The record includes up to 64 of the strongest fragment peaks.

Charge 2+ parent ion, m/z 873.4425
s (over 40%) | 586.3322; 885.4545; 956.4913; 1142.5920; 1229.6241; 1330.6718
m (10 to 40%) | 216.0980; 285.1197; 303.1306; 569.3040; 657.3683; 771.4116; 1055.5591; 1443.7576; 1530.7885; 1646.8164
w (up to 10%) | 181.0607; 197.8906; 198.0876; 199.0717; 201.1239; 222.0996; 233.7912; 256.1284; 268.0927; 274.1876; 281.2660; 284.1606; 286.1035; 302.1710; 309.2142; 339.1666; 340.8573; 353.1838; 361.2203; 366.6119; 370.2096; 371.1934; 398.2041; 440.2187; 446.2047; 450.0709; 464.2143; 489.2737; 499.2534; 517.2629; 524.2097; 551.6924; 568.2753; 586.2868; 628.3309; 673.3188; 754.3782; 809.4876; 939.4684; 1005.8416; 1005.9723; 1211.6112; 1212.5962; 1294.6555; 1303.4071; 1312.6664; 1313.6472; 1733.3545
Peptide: SQSLTSSVANNAPQSVR (0.99)
Modified residues: none; Elemental formula: C70H120N24O28; Calculated monoisotopic mass: 1744.8704 Da; Mass error: +0.0 ppm; Matched intensity: 87%; Backbone bonds with an ion: 14 of 16; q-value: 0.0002; Precursor neutral mass: 1744.870 Da; Residues the ladder does not order: S1-Q2, V16-R17
Labelled peaks: 956.4913 is y9 | 1330.6718 is y13 | 1229.6241 is y12 | 586.3322 is y5 | 1142.5920 is y11 | 885.4545 is y8 | 216.0980 is b2 | 1055.5591 is y10 | 285.1197 is b3-H2O | 1530.7885 is y15 | 771.4116 is y7 | 657.3683 is y6 | 303.1306 is b3 | 1443.7576 is y14 | 569.3040 is y5-NH3 | 361.2203 is y3 | 398.2041 is b4-H2O | 939.4684 is y9-NH3 | 1212.5962 is y12-NH3 | 1313.6472 is y13-NH3 | 302.1710 is internal-SLT | 754.3782 is y7-NH3 | 517.2629 is b5 | 284.1606 is internal-SLT-H2O | 201.1239 is internal-SL | 1312.6664 is y13-H2O | 499.2534 is b5-H2O | 198.0876 is b2-H2O | 586.2868 is b6-H2O | 1211.6112 is y12-H2O | 274.1876 is y2 | 673.3188 is b7-H2O | 489.2737 is y4 | 286.1035 is b3-NH3 | 199.0717 is b2-NH3

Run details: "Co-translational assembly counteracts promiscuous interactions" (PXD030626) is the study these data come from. The sample was prepared from Saccharomyces cerevisiae. The sample: material: affinity pull-down eluate. Digestion protease: trypsin. The instrument used was Orbitrap Fusion Lumos. Fragment peaks have been charge-reduced to 1+ wherever their charge could be determined.